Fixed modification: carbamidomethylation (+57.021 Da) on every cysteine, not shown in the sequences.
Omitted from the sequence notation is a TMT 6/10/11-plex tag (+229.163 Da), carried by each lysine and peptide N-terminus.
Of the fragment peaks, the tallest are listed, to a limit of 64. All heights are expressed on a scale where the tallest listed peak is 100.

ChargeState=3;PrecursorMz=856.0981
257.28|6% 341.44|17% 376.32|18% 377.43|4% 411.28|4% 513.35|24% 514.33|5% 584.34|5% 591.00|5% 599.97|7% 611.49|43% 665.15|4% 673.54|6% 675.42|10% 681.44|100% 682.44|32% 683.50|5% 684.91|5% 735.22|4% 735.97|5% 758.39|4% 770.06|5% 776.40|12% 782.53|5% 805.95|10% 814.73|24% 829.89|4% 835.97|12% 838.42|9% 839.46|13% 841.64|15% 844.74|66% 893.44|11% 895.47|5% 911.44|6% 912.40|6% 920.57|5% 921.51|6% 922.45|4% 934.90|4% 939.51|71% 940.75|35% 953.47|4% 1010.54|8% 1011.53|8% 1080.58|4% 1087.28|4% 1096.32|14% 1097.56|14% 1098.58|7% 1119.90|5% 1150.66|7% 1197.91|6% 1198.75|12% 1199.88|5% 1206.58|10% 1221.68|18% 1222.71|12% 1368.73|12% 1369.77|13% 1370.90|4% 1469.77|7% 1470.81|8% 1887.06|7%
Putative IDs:
1. VGCETYPNAFTSGNGTPAHK	99%
Mods: only the fixed ones
Molecular formula: C106[13C]8H174N28[15N]2O35S
Precursor mass error: +1.4 ppm
Bonds covered: 15 of 19
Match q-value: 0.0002
From protein: Beta-alanine synthase (PAPYR_7641, A0ABQ8UCJ0)
Protein positions: 292-311
Taxon: Paratrimastix pyriformis
Observed mass: 2565.272 Da
Identified fragments:
y4+	681.44
b6+	939.51
b9++	611.49
y4+ M+1	682.44
y2+	513.35
y14++	814.73
y1+	376.32
b9+	1221.68
y4++	341.44
b19++	1096.32
y6+	839.46
b10+ M+1	1369.77
b10+	1368.73
b5+	776.40
y10+	1198.75
b9+ M+1	1222.71
b4+	675.42
y8+	1010.54
b8+	1150.66
b11+	1469.77
y10++	599.97
y2++	257.28
y11++	673.54
b6-H2O+	921.51
y3+	584.34
y5+	782.53
y10+ M+1	1199.88
y2+ M+1	514.33
y10-H2O++	591.00
b10++	684.91
b12-H2O++	770.06
b19-H2O++	1087.28
y7+	953.47
y9-NH3+	1080.58
b5-H2O+	758.39
y1+ M+1	377.43

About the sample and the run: Sample source (organism): Paratrimastix pyriformis. Recorded for this sample: material: cells; tmt channels: differential centrifugation subcellular fractions (LOPIT). The digest was prepared with trypsin. The instrument in this experiment was Orbitrap Fusion; ions were fragmented by CID. Low-resolution MS/MS; allow 0.5 m/z on fragment masses.